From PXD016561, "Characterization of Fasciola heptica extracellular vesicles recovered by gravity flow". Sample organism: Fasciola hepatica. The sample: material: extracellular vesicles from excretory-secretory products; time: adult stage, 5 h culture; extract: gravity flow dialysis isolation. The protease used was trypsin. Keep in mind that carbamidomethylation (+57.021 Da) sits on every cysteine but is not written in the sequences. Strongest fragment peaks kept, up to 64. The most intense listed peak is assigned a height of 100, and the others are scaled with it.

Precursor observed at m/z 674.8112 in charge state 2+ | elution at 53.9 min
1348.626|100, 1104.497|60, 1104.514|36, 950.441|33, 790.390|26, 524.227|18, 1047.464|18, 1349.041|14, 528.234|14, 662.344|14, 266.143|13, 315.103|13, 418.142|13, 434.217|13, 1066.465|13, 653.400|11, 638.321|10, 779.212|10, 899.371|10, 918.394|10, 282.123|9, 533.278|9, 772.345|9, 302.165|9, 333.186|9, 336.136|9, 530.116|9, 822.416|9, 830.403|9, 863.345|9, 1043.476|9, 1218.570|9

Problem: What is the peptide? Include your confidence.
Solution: {"LMGPCQEVMQR": 0.99}

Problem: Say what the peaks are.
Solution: 434.217 = y3, 533.278 = y4, 790.390 = y6, 1047.464 = y8, 1104.497 = y9, 418.142 = int CQE

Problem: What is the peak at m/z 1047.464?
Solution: The peak at m/z 1047.464 is y8: the last 8 residues (PCQEVMQR), charge 1+.

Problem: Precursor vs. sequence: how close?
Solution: The m/z calculates to 674.8122, so the error is -1.4 ppm.

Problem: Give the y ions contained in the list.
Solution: y3, y4, y6, y8 and y9.

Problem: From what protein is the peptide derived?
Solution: cAMP-dependent protein kinase type II regulatory subunit (D915_001055, A0A4E0RMW0), residues 320 to 330.